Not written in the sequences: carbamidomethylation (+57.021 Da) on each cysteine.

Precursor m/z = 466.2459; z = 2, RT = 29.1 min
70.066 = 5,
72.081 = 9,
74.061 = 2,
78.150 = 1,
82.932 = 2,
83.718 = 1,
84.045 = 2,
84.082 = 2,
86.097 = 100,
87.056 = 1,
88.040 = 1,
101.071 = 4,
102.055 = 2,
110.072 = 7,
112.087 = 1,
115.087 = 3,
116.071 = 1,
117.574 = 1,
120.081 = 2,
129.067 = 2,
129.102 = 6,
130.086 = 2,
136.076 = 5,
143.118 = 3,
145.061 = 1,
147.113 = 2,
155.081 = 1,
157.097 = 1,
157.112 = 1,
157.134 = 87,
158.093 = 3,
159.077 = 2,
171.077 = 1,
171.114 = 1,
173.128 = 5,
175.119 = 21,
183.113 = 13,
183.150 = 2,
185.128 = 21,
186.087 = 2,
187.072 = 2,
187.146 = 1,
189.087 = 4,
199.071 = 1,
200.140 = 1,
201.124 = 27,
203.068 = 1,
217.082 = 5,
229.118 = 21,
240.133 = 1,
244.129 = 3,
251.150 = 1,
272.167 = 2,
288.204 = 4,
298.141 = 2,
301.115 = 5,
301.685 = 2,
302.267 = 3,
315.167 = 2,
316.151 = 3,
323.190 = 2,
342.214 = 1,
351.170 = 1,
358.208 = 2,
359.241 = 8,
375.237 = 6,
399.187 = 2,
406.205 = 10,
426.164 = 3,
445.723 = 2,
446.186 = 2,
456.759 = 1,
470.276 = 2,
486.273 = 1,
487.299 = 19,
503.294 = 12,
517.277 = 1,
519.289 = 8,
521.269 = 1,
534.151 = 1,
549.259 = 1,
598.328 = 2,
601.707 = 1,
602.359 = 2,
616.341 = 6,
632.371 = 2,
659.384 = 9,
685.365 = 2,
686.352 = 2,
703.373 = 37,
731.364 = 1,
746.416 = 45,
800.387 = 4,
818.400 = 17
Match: LDSEQALR
Est. probability: 99%
Chemical formula: C38H66N12O15 | Calculated mass: 930.4771 Da | Explained intensity: 64% | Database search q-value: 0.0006 | Neutral mass: 930.477 Da | Residues the ladder does not order: none
Marked peaks: imm E-18 84.05, imm L/I 86.10, imm D 88.04, imm Q 101.07, imm E 102.06, imm R-17 112.09, int AL-28 157.13, y1-17 158.09, y1 175.12, int AL 185.13, int SE-28 189.09, int SE-18 199.07, a2 201.12, int DS 203.07, int SE 217.08, b2 229.12, y2 288.20, b3-18 298.14, b3 316.15, y3-17 342.21, y3 359.24, y4-17 470.28, y4 487.30, y5-18 598.33, y5 616.34, y6-18 685.37, y6-17 686.35, y6 703.37, y7-18 800.39, y7 818.40

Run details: Proteolytic enzyme: trypsin. Precursors were fragmented using HCD; instrument: Q Exactive HF-X.